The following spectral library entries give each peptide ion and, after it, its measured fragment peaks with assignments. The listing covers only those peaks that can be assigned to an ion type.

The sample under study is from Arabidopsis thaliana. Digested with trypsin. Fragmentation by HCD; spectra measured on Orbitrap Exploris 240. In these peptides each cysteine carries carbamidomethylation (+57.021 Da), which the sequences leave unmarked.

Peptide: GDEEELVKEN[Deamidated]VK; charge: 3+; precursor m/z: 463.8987
m/z=129.103, I=745 y1-H2O / m/z=130.087, I=299 y1-NH3 / m/z=145.061, I=642 a2 / m/z=147.113, I=723 y1 / m/z=173.056, I=731 b2 / m/z=217.082, I=271 int. DE-CO / m/z=228.171, I=150 y2-H2O / m/z=231.098, I=170 int. EE-CO
m/z=241.083, I=256 int. EE-H2O / m/z=243.135, I=81 int. EL / m/z=245.078, I=169 int. DE / m/z=246.182, I=1000 y2 / m/z=259.094, I=243 int. EE / m/z=359.214, I=100 y6++ / m/z=361.208, I=52 y3 / m/z=370.125, I=168 int. EEE-H2O
m/z=373.173, I=144 int. KEN[Deamidated] / m/z=388.138, I=97 int. EEE / m/z=415.756, I=136 y7++ / m/z=471.268, I=130 y8-H2O++ / m/z=472.239, I=134 y4-H2O / m/z=480.276, I=127 y8++ / m/z=490.251, I=94 y4 / m/z=501.222, I=53 int. EEEL
m/z=535.793, I=164 y9-H2O++ / m/z=544.800, I=229 y9++ / m/z=600.316, I=320 y10-H2O++ / m/z=609.321, I=196 y10++ / m/z=618.350, I=280 y5 / m/z=717.421, I=271 y6 / m/z=830.510, I=156 y7 / m/z=959.550, I=111 y8
Match confidence: 99%

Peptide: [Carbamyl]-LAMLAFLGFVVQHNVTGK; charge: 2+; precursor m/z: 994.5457
m/z=120.081, I=751 imm. F / m/z=129.103, I=257 a1 / m/z=157.097, I=170 b1 / m/z=228.135, I=853 b2 / m/z=305.182, I=164 y3 / m/z=359.175, I=1000 b3 / m/z=472.258, I=718 b4 / m/z=543.297, I=807 b5
m/z=556.291, I=114 y10-NH3++ / m/z=655.358, I=194 y6 / m/z=690.365, I=211 b6 / m/z=766.385, I=120 y7-NH3 / m/z=783.422, I=168 y7 / m/z=803.435, I=171 b7 / m/z=882.478, I=185 y8 / m/z=981.555, I=166 y9
m/z=1185.643, I=675 y11 / m/z=1298.733, I=359 y12 / m/z=1445.815, I=364 y13 / m/z=1516.838, I=372 y14
Match confidence: 90%

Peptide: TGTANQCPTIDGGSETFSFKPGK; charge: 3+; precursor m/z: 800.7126
m/z=120.081, I=262 imm. F / m/z=129.103, I=684 y1-H2O / m/z=130.087, I=112 y1-NH3 / m/z=147.113, I=252 y1 / m/z=159.077, I=256 b2 / m/z=204.136, I=126 y2 / m/z=215.141, I=165 y4++ / m/z=242.116, I=186 b3-H2O
m/z=260.128, I=148 b3 / m/z=301.188, I=1000 y3 / m/z=313.154, I=140 b4-H2O / m/z=427.219, I=147 int. PTID / m/z=429.284, I=203 y4 / m/z=573.269, I=111 b6 / m/z=663.384, I=369 y6 / m/z=715.292, I=131 b7-H2O
m/z=733.299, I=120 b7 / m/z=810.448, I=250 y7 / m/z=834.418, I=401 y16++ / m/z=911.505, I=245 y8 / m/z=913.387, I=115 b9-H2O / m/z=914.440, I=183 y17++ / m/z=914.941, I=240 y17++ M+1 / m/z=1040.555, I=115 y9
m/z=1241.639, I=173 y12 / m/z=1356.646, I=220 y13
Match confidence: 99%